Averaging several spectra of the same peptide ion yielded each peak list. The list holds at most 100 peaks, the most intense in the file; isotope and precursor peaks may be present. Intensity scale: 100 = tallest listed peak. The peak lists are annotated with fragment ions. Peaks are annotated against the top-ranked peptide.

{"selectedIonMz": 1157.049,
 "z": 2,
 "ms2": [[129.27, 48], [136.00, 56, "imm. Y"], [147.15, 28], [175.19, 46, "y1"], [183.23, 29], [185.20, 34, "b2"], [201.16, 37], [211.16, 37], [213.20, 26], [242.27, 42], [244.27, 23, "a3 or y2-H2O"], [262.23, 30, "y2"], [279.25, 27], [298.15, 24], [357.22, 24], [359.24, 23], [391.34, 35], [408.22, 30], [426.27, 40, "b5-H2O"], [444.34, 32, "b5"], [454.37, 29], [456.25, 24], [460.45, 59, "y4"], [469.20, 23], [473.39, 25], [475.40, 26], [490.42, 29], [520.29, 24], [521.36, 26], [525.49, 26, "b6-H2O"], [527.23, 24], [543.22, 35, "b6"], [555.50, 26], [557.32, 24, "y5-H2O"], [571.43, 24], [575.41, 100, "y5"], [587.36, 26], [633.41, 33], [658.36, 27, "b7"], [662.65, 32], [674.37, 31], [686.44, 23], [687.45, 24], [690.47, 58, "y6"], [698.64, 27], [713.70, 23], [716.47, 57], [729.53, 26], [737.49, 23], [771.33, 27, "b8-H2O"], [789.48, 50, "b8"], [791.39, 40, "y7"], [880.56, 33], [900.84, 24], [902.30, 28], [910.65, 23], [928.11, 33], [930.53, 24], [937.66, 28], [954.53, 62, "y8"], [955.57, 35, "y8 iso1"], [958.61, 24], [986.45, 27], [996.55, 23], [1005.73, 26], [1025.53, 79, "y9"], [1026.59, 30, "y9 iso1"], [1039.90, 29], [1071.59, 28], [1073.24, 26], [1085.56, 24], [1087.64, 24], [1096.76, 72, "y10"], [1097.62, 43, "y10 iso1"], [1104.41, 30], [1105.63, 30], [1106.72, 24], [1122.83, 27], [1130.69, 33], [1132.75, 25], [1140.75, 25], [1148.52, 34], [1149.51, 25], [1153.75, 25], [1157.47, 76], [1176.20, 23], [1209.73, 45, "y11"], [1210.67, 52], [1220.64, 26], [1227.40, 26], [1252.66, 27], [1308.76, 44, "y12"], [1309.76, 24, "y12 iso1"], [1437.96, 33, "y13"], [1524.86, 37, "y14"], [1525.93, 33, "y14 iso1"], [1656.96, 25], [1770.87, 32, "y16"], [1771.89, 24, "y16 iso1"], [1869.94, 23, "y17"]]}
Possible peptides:
- SPSTAVDMSEVLAAYTN[+0.9840]DVVSR, very high, 99%
Mods: deamidation on N17; Elemental formula: C97H157N25O38S; Explained intensity: 40%; Order not fixed by the main ion series: S1-P2, S3-A5

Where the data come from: The sample derives from Zea mays. The peptide ions were fragmented by HCD. The fragment scans are low resolution (about ±0.5 m/z).